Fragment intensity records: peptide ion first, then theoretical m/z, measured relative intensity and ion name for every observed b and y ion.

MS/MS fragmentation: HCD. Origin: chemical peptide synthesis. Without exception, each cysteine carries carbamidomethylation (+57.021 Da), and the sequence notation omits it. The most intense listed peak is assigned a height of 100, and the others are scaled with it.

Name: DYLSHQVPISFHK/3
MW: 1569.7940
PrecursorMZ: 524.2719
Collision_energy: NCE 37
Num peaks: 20
147.113 13 y1
259.640 2 y4^2
279.098 40 b2
284.172 62 y2
364.708 14 y6^2
372.669 3 b6^2
392.182 4 b3
431.240 15 y3
479.214 2 b4
518.272 56 y4
546.801 12 y9^2
590.317 8 y10^2
616.273 12 b5
631.356 21 y5
646.859 5 y11^2
728.409 100 y6
744.331 41 b6
827.477 17 y7
843.400 15 b7
955.536 9 y8

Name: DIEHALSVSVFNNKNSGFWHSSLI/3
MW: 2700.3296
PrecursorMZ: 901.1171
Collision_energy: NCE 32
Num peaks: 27
132.102 43 y1
229.118 29 b2
245.186 15 y2
358.161 8 b3
433.224 5 b8^2
476.740 8 b9^2
495.220 87 b4
517.259 7 y9^2
556.309 55 y5
566.257 100 b5
638.328 7 y11^2
679.341 83 b6
695.349 8 y12^2
742.388 17 y6
752.371 14 y13^2
766.373 39 b7
825.905 7 y14^2
865.441 22 b8
889.457 9 y7
946.478 11 y8
952.473 27 b9
1012.005 7 y18^2
1051.542 15 b10
1068.547 13 y19^2
1073.521 7 b19^2
1104.066 11 y20^2
1198.610 14 b11

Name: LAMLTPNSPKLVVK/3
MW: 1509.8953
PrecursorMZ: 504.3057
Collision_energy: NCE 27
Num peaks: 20
147.113 10 y1
185.128 43 b2
246.181 7 y2
316.169 14 b3
345.250 1 y3
429.253 1 b4
442.782 2 y8^2
458.334 1 y4
491.308 94 y9^2
541.832 89 y10^2
598.374 46 y11^2
633.368 1 b12^2
663.894 100 y12^2
683.481 6 y6
699.413 47 y13^2
770.513 4 y7
884.556 3 y8
981.609 41 y9
1082.657 9 y10
1195.741 2 y11

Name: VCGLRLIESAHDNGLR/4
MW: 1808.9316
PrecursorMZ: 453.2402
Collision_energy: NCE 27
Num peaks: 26
175.119 2 y1
260.106 4 b2
293.660 1 b5^2
345.224 1 y3
356.180 6 y6^2
391.699 1 y7^2
412.889 1 b11^3
435.215 3 y8^2
451.231 1 b12^3
459.267 4 y4
460.916 1 y12^3
498.611 2 y13^3
499.736 3 y9^2
514.781 1 b9^2
517.618 59 y14^3
550.300 1 b10^2
556.278 1 y10^2
570.962 100 y15^3
574.294 7 y5
586.313 1 b5
612.820 1 y11^2
676.343 1 b12^2
699.397 1 b6
711.353 2 y6
782.390 1 y7
869.422 1 y8

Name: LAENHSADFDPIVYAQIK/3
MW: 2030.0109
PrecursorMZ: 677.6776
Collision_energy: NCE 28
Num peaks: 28
147.113 7 y1
185.128 10 b2
260.197 4 y2
314.171 3 b3
361.216 3 y6^2
388.255 4 y3
419.688 5 b8^2
459.293 17 y4
466.284 68 y8^2
523.798 3 y9^2
550.736 33 b10^2
565.273 5 b5
599.262 29 b11^2
622.356 55 y5
652.305 4 b6
655.804 5 b12^2
705.338 4 b13^2
721.424 100 y6
786.870 2 b14^2
802.409 2 y14^2
834.508 20 y7
838.369 18 b8
931.561 41 y8
985.437 9 b9
1046.588 2 y9
1100.464 69 b10
1197.517 3 b11
1310.601 7 b12